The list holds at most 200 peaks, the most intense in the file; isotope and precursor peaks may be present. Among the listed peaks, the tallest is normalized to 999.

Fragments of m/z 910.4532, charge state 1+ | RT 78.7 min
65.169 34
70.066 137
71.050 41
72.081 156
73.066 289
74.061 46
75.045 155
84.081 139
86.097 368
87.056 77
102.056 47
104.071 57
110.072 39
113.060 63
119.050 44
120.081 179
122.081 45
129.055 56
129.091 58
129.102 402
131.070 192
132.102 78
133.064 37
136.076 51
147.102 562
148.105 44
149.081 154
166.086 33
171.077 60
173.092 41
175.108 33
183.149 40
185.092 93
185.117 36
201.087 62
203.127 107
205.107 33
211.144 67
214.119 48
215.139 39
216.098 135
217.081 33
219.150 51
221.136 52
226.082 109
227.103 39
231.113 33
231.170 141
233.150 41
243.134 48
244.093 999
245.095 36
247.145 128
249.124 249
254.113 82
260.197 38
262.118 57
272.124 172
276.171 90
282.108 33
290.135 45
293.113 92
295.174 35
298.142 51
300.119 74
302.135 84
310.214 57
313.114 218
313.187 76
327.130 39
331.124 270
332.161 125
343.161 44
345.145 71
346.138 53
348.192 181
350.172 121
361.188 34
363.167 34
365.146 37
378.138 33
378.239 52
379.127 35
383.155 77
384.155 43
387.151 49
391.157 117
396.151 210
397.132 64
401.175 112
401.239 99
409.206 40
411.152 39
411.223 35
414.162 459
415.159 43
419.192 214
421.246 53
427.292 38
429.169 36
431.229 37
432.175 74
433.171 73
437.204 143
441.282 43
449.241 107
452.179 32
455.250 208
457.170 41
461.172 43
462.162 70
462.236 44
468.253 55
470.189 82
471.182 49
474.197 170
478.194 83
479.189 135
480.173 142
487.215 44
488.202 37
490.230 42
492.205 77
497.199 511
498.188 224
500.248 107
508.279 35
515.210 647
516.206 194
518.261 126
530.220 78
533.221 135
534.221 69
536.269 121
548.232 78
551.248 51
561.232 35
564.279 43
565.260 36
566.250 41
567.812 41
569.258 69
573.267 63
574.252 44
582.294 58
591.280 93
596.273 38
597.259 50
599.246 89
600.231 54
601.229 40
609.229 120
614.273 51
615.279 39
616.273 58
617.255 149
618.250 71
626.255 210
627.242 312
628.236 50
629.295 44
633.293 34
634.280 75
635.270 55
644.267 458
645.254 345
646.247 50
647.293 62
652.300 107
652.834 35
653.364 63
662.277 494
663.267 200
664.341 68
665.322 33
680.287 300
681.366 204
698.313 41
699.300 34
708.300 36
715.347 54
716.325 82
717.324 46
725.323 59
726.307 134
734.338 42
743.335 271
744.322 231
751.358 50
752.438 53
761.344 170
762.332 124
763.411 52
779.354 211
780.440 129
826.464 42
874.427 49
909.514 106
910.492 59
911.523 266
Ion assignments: 72.081 -> imm. V; 74.061 -> imm. T; 86.097 -> imm. L/I; 87.056 -> a1; 102.056 -> imm. E; 120.081 -> imm. F; 132.102 -> y1; 216.098 -> a2; 231.170 -> y2; 244.093 -> b2; 245.095 -> b2 13C; 272.124 -> internal-STT-18; 290.135 -> internal-STT; 331.124 -> b3; 332.161 -> internal-TTF-18; 348.192 -> internal-TFV; 350.172 -> internal-TTF; 378.239 -> y3; 414.162 -> b4-18; 432.175 -> b4; 437.204 -> internal-STTF; 449.241 -> internal-TTFV; 515.210 -> b5-18; 533.221 -> b5; 534.221 -> b5 13C; 662.277 -> b6-18; 663.267 -> b6-17; 680.287 -> b6; 751.358 -> a7; 761.344 -> b7-18; 762.332 -> b7-17; 779.354 -> b7
Best candidate: NESTTFVL - 0.99
Modifications: none
Theoretical neutral mass: 909.4444 Da
Precursor mass error: +1.7 ppm
Explained intensity: 30%
Bonds covered: 6 of 7
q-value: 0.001
Protein: Deoxynucleotidyltransferase terminal-interacting protein 1 (DNTTIP1, Q9H147)
Residues: 208-215
Precursor neutral mass: 909.446 Da
Residues the ladder does not order: N1-E2

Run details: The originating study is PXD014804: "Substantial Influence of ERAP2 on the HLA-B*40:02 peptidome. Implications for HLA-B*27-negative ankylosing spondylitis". Species: Homo sapiens. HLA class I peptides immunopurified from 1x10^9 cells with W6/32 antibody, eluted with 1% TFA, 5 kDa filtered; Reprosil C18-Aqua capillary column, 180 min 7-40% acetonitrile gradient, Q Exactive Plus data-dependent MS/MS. Sample details: strain: HMy2.C1R transfected with HLA-B*40:02; material: B lymphoblastoid cells; extract: HLA class I-bound peptides (W6/32 immunoaffinity, acid elution). The peptides were analyzed without enzymatic digestion. The fragmentation method was HCD.